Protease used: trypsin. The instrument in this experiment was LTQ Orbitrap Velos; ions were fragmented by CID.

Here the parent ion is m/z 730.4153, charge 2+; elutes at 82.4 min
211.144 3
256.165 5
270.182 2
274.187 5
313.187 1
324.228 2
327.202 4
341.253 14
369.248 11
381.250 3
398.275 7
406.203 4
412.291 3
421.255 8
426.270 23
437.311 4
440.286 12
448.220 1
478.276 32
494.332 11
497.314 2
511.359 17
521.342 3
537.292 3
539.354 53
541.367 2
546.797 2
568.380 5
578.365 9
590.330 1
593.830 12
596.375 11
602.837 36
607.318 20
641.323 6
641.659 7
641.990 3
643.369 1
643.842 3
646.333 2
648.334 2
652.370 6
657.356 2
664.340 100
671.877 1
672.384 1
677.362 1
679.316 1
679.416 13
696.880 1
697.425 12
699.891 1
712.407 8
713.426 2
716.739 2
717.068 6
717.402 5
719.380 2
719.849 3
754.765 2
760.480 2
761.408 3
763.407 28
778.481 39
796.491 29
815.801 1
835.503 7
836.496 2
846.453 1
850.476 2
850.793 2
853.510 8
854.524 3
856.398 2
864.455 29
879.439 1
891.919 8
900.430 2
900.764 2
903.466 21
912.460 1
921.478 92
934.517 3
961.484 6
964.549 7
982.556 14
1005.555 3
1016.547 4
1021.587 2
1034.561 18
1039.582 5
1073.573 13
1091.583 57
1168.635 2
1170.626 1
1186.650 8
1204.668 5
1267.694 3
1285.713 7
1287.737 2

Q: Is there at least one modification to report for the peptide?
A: Yes, report deamidation on Q11.

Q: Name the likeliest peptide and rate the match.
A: VGVIGLGTVGQ[+0.9840]GFVR (prob. 99%)

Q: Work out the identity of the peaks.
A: b3 256.165, int GVI 270.182, y2 274.187, int GVIG 327.202, a4 341.253, b4 369.248, a5 398.275, y3 421.255, b5 426.270, y4 478.276, a6 511.359, b6-H2O 521.342, y11-H2O^2 537.292, b6 539.354, a7 568.380, b7-H2O 578.365, y12-H2O^2 593.830, b7 596.375, y12^2 602.837, y5 607.318, y13-H2O^2 643.369, y13^2 652.370, y6 664.340, y14-H2O^2 671.877, y14-H2O^2 M+1 672.384, b8-H2O 679.416, b8 697.425, y7 763.407, b9-H2O 778.481, b9 796.491, b10-H2O 835.503, y8-H2O 846.453, b10 853.510, y8 864.455, y9-H2O 903.466, y9 921.478, b11-H2O 964.549, b11 982.556, y10-H2O 1016.547, y10 1034.561, b12 1039.582, y11-H2O 1073.573, y11 1091.583, b13-H2O 1168.635, b13 1186.650, y12 1204.668, b14-H2O 1267.694, b14 1285.713

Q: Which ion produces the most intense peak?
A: Assignment for m/z 664.340: y6, i.e. the last 6 residues (GQGFVR), charge 1+.